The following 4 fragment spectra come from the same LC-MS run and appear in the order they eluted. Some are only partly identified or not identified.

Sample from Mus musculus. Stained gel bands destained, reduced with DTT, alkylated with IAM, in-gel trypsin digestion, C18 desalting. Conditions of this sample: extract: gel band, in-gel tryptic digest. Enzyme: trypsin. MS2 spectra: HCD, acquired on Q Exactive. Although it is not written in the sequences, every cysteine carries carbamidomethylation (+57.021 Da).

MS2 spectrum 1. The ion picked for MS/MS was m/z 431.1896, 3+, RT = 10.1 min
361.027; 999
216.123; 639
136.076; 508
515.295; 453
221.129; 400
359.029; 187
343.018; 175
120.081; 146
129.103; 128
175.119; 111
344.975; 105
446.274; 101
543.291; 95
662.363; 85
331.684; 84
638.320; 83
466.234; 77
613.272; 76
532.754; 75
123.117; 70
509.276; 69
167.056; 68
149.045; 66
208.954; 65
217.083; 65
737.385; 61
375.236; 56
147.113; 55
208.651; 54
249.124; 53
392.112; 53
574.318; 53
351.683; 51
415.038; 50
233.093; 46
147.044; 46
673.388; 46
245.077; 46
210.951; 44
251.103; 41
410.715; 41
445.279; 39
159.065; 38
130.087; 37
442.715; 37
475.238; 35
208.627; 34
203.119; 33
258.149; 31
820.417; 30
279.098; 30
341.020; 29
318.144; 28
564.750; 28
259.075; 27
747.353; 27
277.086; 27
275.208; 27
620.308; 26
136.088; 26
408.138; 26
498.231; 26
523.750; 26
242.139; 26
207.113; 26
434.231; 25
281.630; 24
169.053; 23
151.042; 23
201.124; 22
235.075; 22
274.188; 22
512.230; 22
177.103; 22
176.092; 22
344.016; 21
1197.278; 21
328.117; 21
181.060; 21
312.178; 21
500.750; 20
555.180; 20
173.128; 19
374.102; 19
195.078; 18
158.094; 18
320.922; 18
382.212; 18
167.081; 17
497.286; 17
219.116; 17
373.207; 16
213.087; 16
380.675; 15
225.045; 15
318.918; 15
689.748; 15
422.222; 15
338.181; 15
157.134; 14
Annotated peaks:
129.103	y1-H2O+
130.087	y1-NH3+
136.076	immonium Y
147.113	y1+
251.103	a2+
275.208	y2+
279.098	b2+
408.138	b3+
410.715	y7-CH4SO++
442.715	y7++
445.279	y4-CH4SO+
498.231	y8-H2O++
509.276	y4+
532.754	y9-CH4SO++
555.180	b4+
564.750	y9++
574.318	y5-CH4SO+
620.308	y5-H2O+
638.320	y5+
673.388	y6-CH4SO+
737.385	y6+
ID: YDEM[+15.9949]VESM[+15.9949]KK
P(correct): 99%
Monoisotopic mass: 1290.5472 Da; Precursor error: -0.2 ppm; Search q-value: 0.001; From protein: 14-3-3 protein epsilon (Ywhae, P62259); Position in protein: 20-29; Organism: Mus musculus; Residues the ladder does not order: S7-M8

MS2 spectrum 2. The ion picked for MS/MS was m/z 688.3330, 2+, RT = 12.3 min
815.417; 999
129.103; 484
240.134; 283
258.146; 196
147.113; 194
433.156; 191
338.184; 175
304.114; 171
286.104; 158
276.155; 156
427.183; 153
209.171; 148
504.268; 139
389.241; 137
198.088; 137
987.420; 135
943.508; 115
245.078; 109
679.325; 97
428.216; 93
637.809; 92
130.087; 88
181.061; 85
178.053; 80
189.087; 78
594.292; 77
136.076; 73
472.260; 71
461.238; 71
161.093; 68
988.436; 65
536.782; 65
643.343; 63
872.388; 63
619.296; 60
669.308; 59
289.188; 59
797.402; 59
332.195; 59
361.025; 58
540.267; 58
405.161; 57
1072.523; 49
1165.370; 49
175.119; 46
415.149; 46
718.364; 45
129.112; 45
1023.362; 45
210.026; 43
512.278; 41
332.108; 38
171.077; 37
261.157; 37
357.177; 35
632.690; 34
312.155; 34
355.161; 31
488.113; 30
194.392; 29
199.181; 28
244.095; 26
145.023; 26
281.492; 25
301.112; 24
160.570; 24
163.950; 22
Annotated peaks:
129.103	y1-H2O+
130.087	y1-NH3+
147.113	y1+
161.093	a2+
171.077	b2-H2O+
189.087	b2+
245.078	int DE
258.146	y2-H2O+
276.155	y2+
286.104	b3-H2O+
304.114	b3+
312.155	int PVD
332.108	int SDE
389.241	y3+
405.161	a4+
415.149	b4-H2O+
427.183	int PVDD
433.156	b4+
472.260	y8++
504.268	y4+
536.782	y9++
540.267	int PVDDI
594.292	y10++
619.296	y5+
637.809	y11++
669.308	int PVDDIE
679.325	precursor-H2O++
718.364	y6+
797.402	y7-H2O+
815.417	y7+
872.388	b8+
943.508	y8+
987.420	b9+
ID: TSDEKPVDDIEK
P(correct): 99%
Monoisotopic mass: 1374.6515 Da; Precursor error: -0.0 ppm; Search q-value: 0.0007; From protein: Large ribosomal subunit protein uL1m (Mrpl1, Q99N96); Position in protein: 65-76; Organism: Mus musculus; Residues the ladder does not order: none

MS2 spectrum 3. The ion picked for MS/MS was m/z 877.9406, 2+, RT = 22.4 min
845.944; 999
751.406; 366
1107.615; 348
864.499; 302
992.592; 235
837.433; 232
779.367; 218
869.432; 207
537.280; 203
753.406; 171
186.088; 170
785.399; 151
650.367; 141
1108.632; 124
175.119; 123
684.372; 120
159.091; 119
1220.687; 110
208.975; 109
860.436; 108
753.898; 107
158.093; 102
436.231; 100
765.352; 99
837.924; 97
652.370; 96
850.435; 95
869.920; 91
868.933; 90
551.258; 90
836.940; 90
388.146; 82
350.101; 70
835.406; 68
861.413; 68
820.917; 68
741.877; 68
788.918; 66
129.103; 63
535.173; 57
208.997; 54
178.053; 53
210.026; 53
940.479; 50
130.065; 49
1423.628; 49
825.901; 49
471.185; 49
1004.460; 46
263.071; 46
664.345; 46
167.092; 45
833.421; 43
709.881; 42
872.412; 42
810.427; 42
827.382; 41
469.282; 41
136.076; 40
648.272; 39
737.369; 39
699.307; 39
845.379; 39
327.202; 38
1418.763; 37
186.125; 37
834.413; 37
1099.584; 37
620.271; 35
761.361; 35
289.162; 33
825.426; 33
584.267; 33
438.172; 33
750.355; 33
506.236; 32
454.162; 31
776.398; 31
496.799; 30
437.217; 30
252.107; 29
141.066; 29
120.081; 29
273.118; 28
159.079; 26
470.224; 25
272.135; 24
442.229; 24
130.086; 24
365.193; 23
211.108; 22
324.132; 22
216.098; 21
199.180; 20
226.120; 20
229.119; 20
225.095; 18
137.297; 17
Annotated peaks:
120.081	immonium F
158.093	a2+
175.119	y1+
186.088	b2+
229.119	int ID
263.071	int DM[+15.9949]
272.135	y2-NH3+
273.118	b3+
289.162	y2+
350.101	int SDM[+15.9949]
388.146	b4+
436.231	y3+
471.185	b5-CH4SO+
496.799	y8++
535.173	b5+
537.280	y4+
584.267	b6-CH4SO+
620.271	a6+
648.272	b6+
650.367	y5+
652.370	y11-CH4SO++
684.372	y11++
709.881	y12-CH4SO++
741.877	y12++
751.406	y6+
753.406	y13-CH4SO++
776.398	y13-H2O++
785.399	y13++
788.918	y14-CH4SO++
820.917	y14++
845.944	precursor-CH4SO++
864.499	y7+
868.933	precursor-H2O++
869.432	precursor-NH3++
940.479	b9-CH4SO+
992.592	y8+
1004.460	b9+
1107.615	y9+
1220.687	y10+
1418.763	y12-CH4SO+
ID: NASDM[+15.9949]IDKLTLTFNR
P(correct): 99%
Monoisotopic mass: 1753.8669 Da; Precursor error: -0.1 ppm; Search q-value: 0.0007; From protein: ATP synthase F(1) complex subunit gamma, mitochondrial (Atp5f1c, Q91VR2); Position in protein: 263-277; Organism: Mus musculus; Residues the ladder does not order: none

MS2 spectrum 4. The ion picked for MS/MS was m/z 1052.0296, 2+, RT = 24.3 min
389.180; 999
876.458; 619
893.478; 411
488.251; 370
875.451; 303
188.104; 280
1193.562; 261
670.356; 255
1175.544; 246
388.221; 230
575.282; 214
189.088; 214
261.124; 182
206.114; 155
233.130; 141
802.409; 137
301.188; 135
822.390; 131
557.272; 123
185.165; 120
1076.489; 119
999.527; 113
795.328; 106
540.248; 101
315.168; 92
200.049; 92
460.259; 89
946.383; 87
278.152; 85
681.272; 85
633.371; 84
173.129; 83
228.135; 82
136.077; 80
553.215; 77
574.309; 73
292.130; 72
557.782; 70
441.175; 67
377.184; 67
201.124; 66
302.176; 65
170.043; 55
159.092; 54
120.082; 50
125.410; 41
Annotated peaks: no assignments
ID: none found